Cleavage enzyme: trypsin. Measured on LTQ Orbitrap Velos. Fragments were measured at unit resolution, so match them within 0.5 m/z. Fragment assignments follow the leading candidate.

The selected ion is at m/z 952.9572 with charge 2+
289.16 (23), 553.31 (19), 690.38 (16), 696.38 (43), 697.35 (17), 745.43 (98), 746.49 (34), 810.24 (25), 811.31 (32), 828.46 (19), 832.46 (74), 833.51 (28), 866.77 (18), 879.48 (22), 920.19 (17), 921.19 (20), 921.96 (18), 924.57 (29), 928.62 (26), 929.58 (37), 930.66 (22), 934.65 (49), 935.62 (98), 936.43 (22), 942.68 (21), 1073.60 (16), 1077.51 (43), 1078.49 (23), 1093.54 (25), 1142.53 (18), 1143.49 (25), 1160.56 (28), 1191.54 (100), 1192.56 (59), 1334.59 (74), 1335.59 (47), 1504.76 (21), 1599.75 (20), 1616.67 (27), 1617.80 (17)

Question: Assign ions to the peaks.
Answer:
ion	m/z
y3	289.16
b6-H2O	553.31
b7-H2O	696.38
b7-H2O iso1	697.35
y7	745.43
y7 iso1	746.49
y15^2 or b8-H2O	810.24
b8-NH3	811.31
b8	828.46
y8	832.46
y8 iso1	833.51
y16^2	866.77
b10	1073.60
y10	1077.51
y10 iso1	1078.49
b11-H2O	1142.53
b11-NH3	1143.49
b11	1160.56
y11	1191.54
y11 iso1	1192.56
y12	1334.59
y12 iso1	1335.59
y14	1504.76
b15-NH3	1599.75
b15	1616.67
b15 iso1	1617.80

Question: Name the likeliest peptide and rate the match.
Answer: {"ATIDGLE[+14.0157]NMNSPEMVAAK": "90%"}